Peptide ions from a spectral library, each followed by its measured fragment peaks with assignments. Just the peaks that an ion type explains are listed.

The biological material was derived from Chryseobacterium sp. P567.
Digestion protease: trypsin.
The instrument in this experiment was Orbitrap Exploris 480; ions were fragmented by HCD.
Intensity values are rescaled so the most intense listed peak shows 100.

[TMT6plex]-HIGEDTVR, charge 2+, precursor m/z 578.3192
110.071 32 immonium H
112.087 16 immonium R-NH3
158.092 16 y1-NH3+
175.119 100 y1+
230.170 98 whole tag
257.160 9 y2-NH3+
339.233 14 a1+
367.229 42 b1+
375.234 66 y3+
391.206 14 b5++
432.723 12 b6-H2O++
480.311 15 b2+
490.259 14 y4+
569.317 14 precursor-H2O++
666.375 12 b4+
676.326 29 y6+
781.404 44 b5+
789.408 40 y7+
882.454 19 b6+
ID confidence: confident, 99%

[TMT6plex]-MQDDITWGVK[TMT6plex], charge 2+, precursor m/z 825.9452
159.092 4 immonium W
230.170 100 whole tag
333.215 6 a1+
361.210 11 b1+
376.275 57 y1+
475.343 10 y2+
489.270 8 b2+
532.365 19 y3+
604.295 19 b3+
718.444 16 y4+
719.322 36 b4+
816.951 9 precursor-H2O++
819.491 14 y5+
832.405 10 b5+
915.445 4 b6-H2O+
932.581 10 y6+
933.453 13 b6+
1047.605 10 y7+
1091.536 6 a7+
1101.519 3 b7-H2O+
1119.530 7 b7+
1162.625 8 y8+
1176.553 9 b8+
1290.687 5 y9+
ID confidence: fairly confident, 90%

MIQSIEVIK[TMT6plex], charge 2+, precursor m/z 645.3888
173.128 5 internal-SI-CO
183.113 3 internal-SI-H2O
188.103 4 internal-QS-CO
198.087 21 internal-QS-H2O
201.123 8 internal-SI
216.098 13 internal-QS
217.137 72 a2+
229.118 4 internal-EV
230.170 82 whole tag
242.150 8 internal-IQ
243.134 6 internal-IE
245.132 18 b2+
311.172 18 internal-IQS-H2O
312.155 6 internal-SIE-H2O
329.182 5 internal-IQS
330.165 6 internal-SIE
342.202 2 internal-IEV
373.191 15 b3+
376.276 84 y1+
429.236 3 internal-SIEV
442.212 22 b4-H2O+
458.223 3 internal-QSIE
460.222 8 b4+
489.360 82 y2+
514.321 9 y7-H2O++
555.296 3 b5-H2O+
588.428 50 y3+
699.460 13 y4-H2O+
717.471 100 y4+
830.554 25 y5+
917.586 41 y6+
1027.637 2 y7-H2O+
1028.622 6 y7-NH3+
1045.647 8 y7+
ID confidence: confident, 99%